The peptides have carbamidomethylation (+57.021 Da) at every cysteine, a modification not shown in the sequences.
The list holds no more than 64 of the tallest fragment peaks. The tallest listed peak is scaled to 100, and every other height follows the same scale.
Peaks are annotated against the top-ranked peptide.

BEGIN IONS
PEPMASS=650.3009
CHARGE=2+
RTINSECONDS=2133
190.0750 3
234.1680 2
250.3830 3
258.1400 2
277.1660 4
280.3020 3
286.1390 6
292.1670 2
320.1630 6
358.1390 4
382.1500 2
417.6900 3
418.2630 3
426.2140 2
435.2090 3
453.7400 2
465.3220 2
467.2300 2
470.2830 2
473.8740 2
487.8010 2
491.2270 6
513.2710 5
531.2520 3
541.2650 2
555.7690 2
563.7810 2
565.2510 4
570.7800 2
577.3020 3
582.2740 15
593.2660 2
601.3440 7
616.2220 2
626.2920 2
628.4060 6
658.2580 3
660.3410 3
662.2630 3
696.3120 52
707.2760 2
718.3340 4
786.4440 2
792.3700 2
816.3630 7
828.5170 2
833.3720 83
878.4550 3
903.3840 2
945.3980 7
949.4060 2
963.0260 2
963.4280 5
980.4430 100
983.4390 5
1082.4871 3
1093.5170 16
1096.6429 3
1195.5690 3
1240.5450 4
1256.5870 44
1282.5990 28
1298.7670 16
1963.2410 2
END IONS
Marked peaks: 292.17 -> a(2); 320.16 -> b(2); 435.21 -> y(3); 467.23 -> b(3); 565.25 -> y(4)-NH3; 582.27 -> y(4); 696.31 -> y(5); 718.33 -> b(5); 833.37 -> y(6); 963.43 -> y(7)-NH3; 980.44 -> y(7); 1093.52 -> y(8)
Match: (+43.01)-YIFHNFMER [0.80]

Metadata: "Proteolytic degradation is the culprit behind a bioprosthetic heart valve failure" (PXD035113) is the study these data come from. The sample material stems from Homo sapiens. Leaflet tissue homogenised in T-PER with protease inhibitors, acetone precipitation, urea, DTT/iodoacetamide, trypsin digestion, C18 ZipTip desalting; nanoUHPLC C18 (Bruker Fifteen column), timsTOF Pro DDA-PASEF, positive mode. Enzyme: trypsin.